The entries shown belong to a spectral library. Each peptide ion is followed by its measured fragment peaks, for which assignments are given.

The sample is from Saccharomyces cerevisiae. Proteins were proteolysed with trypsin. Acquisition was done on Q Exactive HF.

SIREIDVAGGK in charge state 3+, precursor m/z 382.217
84.045 4 imm. E-H2O
84.082 53 imm. K-NH3
86.097 79 imm. L/I
100.113 22
102.056 9 imm. E
110.072 11
116.071 4
117.092 7
120.081 24
128.108 9
129.102 89 y1-H2O
130.087 33 y1-NH3
136.076 10
141.103 4
143.118 20
147.113 36 y1
156.076 4
170.117 4
173.129 77 a2
185.165 34
186.125 13 y2-H2O
187.108 13 y2-NH3
199.146 4
201.124 15 b2
204.134 32 y2
208.605 14
212.131 16
213.161 5
219.152 4
225.100 4
226.155 4
244.167 9
249.053 67
253.094 6
261.156 55 y3
293.996 39
324.169 6
332.194 54 y4
349.232 7
352.162 5
357.225 5 b3
364.123 4
364.215 14
365.090 4
365.136 15
371.241 5
400.166 3
421.186 4
431.263 12 y5
435.292 6
458.272 7 a4
483.266 4
486.268 17 b4
495.257 4
514.260 20 internal REID
546.289 8 y6
553.313 7
570.364 17
571.361 25
594.322 4
642.382 5
677.340 22
714.380 100 b6
815.884 4
P(correct): 0.99

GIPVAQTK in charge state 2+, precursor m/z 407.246
58.405 2
70.066 98 imm. P
72.082 11 imm. V
72.095 2
74.061 3 imm. T
81.368 3
84.082 13 imm. K-NH3
86.097 28 imm. L/I
86.489 3
101.072 5 imm. Q
112.332 3
120.081 5
129.102 20 y1-H2O
130.087 5 y1-NH3
142.965 3
143.118 100 a2
147.113 11 y1
149.105 12
169.134 72 internal PV-CO
171.114 6 b2
173.220 3
197.128 22 internal PV
200.103 10 internal AQ
202.278 3
208.210 19
230.151 6 y2-H2O
248.160 27 y2
268.166 7 b3
285.192 6
301.153 3 internal AQT
322.693 3
335.175 4
340.166 3
358.209 6 y3-H2O
359.194 19 y3-NH3
376.221 5 y3
396.225 8 internal PVAQ
447.256 95 y4
536.955 4
545.142 4
546.327 70 y5
643.378 60 y6
801.348 6
805.544 5
P(correct): 0.99